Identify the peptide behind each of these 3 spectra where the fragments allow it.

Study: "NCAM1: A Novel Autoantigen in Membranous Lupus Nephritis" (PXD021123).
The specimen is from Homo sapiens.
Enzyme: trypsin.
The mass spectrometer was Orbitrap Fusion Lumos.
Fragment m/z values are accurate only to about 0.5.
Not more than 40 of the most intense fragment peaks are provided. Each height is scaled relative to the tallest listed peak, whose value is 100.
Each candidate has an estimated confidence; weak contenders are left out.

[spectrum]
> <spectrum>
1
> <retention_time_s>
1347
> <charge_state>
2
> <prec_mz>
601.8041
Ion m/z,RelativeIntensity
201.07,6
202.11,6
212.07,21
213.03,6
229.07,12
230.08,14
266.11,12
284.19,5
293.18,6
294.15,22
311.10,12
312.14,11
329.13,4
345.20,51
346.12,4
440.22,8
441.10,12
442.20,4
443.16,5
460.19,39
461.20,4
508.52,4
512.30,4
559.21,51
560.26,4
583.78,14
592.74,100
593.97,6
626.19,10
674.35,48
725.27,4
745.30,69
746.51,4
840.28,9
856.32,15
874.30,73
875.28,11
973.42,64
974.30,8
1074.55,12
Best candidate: QTVEADVN[Deamidated]GLR
Match confidence: probable
Other possibilities: nothing close
Neutral mass: 1201.594 Da
Peak labels:
345.20	y3
460.19	y4
559.21	y5
674.35	y6
745.30	y7
874.30	y8
973.42	y9
1074.55	y10
230.08	b2
329.13	b3
443.16	y4-NH3
856.32	y8-H2O
212.07	b2-H2O
311.10	b3-H2O
440.22	b4-H2O
441.10	b4-NH3
512.30	b5-NH3
626.19	b6-H2O
725.27	b7-H2O
840.28	b8-H2O
592.74	p-H2O^2+
461.20	y4 M+1
560.26	y5 M+1
875.28	y8 M+1
974.30	y9 M+1

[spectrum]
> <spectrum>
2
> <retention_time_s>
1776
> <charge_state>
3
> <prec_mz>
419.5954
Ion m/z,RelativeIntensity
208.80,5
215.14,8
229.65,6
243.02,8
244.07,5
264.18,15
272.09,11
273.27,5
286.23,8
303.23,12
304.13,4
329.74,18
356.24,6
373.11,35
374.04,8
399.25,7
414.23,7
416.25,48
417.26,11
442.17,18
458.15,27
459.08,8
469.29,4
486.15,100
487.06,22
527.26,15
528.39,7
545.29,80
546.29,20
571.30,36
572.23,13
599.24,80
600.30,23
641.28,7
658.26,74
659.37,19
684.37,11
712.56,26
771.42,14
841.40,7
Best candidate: LKNELLEIKR selected as M+1
Match confidence: probable
Other possibilities: nothing close
Neutral mass: 1255.764 Da (M+1 peak)
Peak labels:
303.23	y2
416.25	y3
208.80	y3^2+
545.29	y4
658.26	y5
329.74	y5^2+
771.42	y6
243.02	b4^2+
286.23	y2-NH3
399.25	y3-NH3
527.26	y4-H2O
417.26	y3 M+1
528.39	y4-H2O M+1
546.29	y4 M+1
659.37	y5 M+1

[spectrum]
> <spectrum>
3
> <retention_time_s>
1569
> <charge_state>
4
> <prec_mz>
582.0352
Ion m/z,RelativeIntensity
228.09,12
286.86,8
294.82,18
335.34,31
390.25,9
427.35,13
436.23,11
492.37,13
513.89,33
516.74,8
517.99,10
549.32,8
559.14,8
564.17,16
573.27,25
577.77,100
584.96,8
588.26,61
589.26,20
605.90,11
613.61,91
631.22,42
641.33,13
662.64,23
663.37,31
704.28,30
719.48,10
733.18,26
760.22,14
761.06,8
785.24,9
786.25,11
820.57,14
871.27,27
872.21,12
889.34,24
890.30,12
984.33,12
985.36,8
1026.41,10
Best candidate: QSAER[Deamidated]NSNLVGAAHEELQQSR
Match confidence: outside chance
Other possibilities: QSAERN[Deamidated]SNLVGAAHEELQQSR [outside chance]; QSAERNSN[Deamidated]LVGAAHEELQQSR [outside chance]
Neutral mass: 2324.112 Da
Peak labels (top candidate):
390.25	y3
631.22	y5
760.22	y6
889.34	y7
1026.41	y8
513.89	y8^2+
549.32	y9^2+
613.61	y11^2+
662.64	y12^2+
719.48	y13^2+
704.28	y19^3+
733.18	y20^3+
573.27	b5
984.33	b9-NH3
605.90	b12-H2O^2+
641.33	b13-H2O^2+
286.86	b3 or b5^2+
517.99	y4 or y14^3+
871.27	b8-NH3 or y7-H2O
577.77	p-H2O^4+
761.06	y6 M+1
890.30	y7 M+1
985.36	b9-NH3 M+1